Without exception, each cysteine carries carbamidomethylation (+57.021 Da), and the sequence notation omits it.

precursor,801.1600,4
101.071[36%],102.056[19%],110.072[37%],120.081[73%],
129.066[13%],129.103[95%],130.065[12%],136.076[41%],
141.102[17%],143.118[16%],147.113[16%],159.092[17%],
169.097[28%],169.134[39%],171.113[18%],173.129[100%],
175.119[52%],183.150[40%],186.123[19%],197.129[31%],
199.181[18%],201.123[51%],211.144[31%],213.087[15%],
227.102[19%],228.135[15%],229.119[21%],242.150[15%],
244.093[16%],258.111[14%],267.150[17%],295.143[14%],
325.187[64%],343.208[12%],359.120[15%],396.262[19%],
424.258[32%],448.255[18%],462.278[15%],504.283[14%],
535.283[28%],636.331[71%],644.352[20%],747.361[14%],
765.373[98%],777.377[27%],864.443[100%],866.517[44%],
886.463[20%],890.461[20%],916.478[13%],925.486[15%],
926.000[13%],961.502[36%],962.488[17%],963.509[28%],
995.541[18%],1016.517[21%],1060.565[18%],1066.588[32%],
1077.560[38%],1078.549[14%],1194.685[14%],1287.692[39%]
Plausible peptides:
1. DFKLSDALAVEDDQ[Deamidated]VAPVPLNVVETSSSVR, probability 75%
2. DFKLSDALAVEDDQVAPVPLNVVETSSSVR with an M+1 precursor, probability 10%
Species: Homo sapiens
Peak assignments (best match):
101.071[36%] <?>,102.056[19%] <immonium E>,110.072[37%] <?>,120.081[73%] <immonium F>,
129.066[13%] <?>,129.103[95%] <?>,130.065[12%] <?>,136.076[41%] <?>,
141.102[17%] <?>,143.118[16%] <?>,147.113[16%] <?>,159.092[17%] <?>,
169.097[28%] <?>,169.134[39%] <?>,171.113[18%] <?>,173.129[100%] <?>,
175.119[52%] <y1>,183.150[40%] <?>,186.123[19%] <?>,197.129[31%] <?>,
199.181[18%] <?>,201.123[51%] <?>,211.144[31%] <?>,213.087[15%] <?>,
227.102[19%] <?>,228.135[15%] <?>,229.119[21%] <?>,242.150[15%] <?>,
244.093[16%] <?>,258.111[14%] <?>,267.150[17%] <?>,295.143[14%] <?>,
325.187[64%] <internal PLN>,343.208[12%] <y3-H2O>,359.120[15%] <?>,396.262[19%] <?>,
424.258[32%] <internal VPLN>,448.255[18%] <y4>,462.278[15%] <?>,504.283[14%] <b4>,
535.283[28%] <y5>,636.331[71%] <y6>,644.352[20%] <y12²⁺>,747.361[14%] <y7-H2O>,
765.373[98%] <y7>,777.377[27%] <b7>,864.443[100%] <y8>,866.517[44%] <?>,
886.463[20%] <?>,890.461[20%] <b8>,916.478[13%] <?>,925.486[15%] <?>,
926.000[13%] <?>,961.502[36%] <b9>,962.488[17%] <?>,963.509[28%] <y9>,
995.541[18%] <?>,1016.517[21%] <?>,1060.565[18%] <b10>,1066.588[32%] <?>,
1077.560[38%] <y10>,1078.549[14%] <?>,1194.685[14%] <?>,1287.692[39%] <y12>

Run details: Organism: Homo sapiens. The sample: material: peripheral blood mononuclear cells; treatment: untreated control; extract: nuclear proteins; method: Q Exactive LC-MS/MS. Digestion: trypsin. The experiment used HCD for fragmentation.